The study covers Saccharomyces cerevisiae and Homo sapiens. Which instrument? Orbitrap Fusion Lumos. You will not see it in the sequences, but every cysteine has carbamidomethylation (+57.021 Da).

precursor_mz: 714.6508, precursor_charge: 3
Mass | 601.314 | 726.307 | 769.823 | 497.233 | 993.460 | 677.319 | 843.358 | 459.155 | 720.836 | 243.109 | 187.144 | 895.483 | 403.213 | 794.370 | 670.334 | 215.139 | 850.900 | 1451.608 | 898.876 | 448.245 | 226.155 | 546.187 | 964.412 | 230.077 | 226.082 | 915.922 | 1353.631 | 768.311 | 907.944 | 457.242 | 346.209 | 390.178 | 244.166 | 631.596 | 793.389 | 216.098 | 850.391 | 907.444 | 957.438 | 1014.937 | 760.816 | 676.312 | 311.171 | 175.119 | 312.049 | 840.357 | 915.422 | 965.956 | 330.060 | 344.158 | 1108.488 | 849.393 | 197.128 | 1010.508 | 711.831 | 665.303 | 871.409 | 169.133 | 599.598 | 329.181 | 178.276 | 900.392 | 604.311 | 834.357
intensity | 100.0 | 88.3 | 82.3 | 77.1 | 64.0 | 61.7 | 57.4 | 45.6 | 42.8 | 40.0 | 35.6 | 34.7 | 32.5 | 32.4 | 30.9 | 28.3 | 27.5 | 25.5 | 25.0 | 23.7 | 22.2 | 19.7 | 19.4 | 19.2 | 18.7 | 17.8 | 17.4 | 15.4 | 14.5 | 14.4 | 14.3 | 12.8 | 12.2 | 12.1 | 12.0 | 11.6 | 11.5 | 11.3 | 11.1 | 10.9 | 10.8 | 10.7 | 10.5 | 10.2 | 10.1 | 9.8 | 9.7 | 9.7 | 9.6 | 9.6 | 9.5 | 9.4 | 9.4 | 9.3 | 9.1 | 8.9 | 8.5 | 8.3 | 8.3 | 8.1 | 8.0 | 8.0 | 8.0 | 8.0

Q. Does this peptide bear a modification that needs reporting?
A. The answer is yes: phosphorylation on S13.

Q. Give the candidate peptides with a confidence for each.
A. LTNQFSPMDDPKS[Phospho]PTPMR
How sure: very high, 98%
Other contenders: none in contention

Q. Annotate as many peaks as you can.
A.
175.12,y1
403.21,y3
601.31,y5
768.31,y6
993.46,y8
497.23,y8^2
1108.49,y9
1451.61,y12
726.31,y12^2
769.82,y13^2
843.36,y14^2
964.41,y16^2
1014.94,y17^2
215.14,b2
329.18,b3
457.24,b4
604.31,b5
670.33,y6-H3PO4
895.48,y8-H3PO4
448.25,y8-H3PO4^2
1010.51,y9-H3PO4
1353.63,y12-H3PO4
677.32,y12-H3PO4^2
720.84,y13-H3PO4^2
760.82,y13-H2O^2
794.37,y14-H3PO4^2
834.36,y14-H2O^2
898.88,y15-NH3^2
915.42,y16-H3PO4^2
197.13,b2-H2O
311.17,b3-H2O
187.14,a2
216.10,int TN
226.16,int PK
243.11,int NQ
344.16,int TNQ
390.18,int NQF
459.16,int PMDD
915.92,y16-H3PO4^2+i